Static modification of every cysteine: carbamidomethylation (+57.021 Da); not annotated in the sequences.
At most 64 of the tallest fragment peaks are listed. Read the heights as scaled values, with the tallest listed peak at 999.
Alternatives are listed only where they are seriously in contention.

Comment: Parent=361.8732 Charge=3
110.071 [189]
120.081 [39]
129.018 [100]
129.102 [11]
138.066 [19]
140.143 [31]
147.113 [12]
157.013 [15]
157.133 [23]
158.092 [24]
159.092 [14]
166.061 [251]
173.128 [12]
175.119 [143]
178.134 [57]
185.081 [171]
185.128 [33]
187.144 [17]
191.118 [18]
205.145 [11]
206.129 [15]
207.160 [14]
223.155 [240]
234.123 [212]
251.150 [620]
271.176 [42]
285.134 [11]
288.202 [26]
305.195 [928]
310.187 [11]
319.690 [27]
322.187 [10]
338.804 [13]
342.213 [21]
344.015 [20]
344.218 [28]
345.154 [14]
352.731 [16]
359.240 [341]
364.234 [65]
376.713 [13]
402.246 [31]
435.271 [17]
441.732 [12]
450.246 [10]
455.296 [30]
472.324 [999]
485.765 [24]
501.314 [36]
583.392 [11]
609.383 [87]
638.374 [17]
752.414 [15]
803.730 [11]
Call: LAFNHVLNR
ID confidence: 0.75
Next best: LAFNHVNLR (prob. 0.10)
The order of two neighbouring residues is in doubt.
Fragment ions under the best match:
imm. H 110.071
imm. F 120.081
a2 157.133
y1-NH3 158.092
y1 175.119
b2 185.128
y5++ 319.690
y6++ 376.713
y3 402.246
y7-NH3++ 441.732
y7++ 450.246
y8++ 485.765
y4 501.314
y5 638.374
y6 752.414

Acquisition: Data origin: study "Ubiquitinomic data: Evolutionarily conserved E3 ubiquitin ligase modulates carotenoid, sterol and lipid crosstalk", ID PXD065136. Species: Phaffia rhodozyma. Sample conditions: strain: CBS 6938; genotype: wild type; material: cells; time: 12 h culture; extract: K-ε-GG ubiquitin remnant peptide enrichment. The digestion used trypsin. Acquisition: HCD on Q Exactive HF-X.